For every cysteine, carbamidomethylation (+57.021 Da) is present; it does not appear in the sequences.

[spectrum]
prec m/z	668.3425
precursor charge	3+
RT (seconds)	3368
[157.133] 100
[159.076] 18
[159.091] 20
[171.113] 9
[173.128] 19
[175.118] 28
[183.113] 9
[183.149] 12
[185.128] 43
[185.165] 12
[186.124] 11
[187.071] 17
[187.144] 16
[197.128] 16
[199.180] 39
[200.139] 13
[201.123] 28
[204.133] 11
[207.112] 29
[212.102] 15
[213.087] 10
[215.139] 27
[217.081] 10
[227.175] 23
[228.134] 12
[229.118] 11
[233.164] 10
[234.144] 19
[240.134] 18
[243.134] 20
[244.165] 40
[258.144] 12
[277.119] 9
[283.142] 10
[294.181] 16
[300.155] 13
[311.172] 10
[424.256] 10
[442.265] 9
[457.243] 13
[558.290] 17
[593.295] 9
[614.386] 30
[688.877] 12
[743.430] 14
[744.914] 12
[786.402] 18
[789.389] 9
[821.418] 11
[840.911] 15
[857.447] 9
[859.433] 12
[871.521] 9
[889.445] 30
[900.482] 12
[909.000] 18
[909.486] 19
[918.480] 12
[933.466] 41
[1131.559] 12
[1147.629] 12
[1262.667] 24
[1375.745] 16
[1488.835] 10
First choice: IISAASEGGANVFEVTYFK [90%]
Calculated monoisotopic mass: 2002.0048 Da
Ion assignments: 933.466 is y7, 199.180 is a2, 227.175 is b2, 786.402 is b9, 558.290 is y4, 294.181 is y2, 457.243 is y3, 857.447 is b10

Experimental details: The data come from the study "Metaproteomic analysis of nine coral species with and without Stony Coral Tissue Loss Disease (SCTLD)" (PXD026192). Experimental condition: organism: Meandrina meandrites; material: coral nubbin (tissue with skeleton). The digest was prepared with trypsin. Mass spectrometer: Orbitrap Fusion Lumos.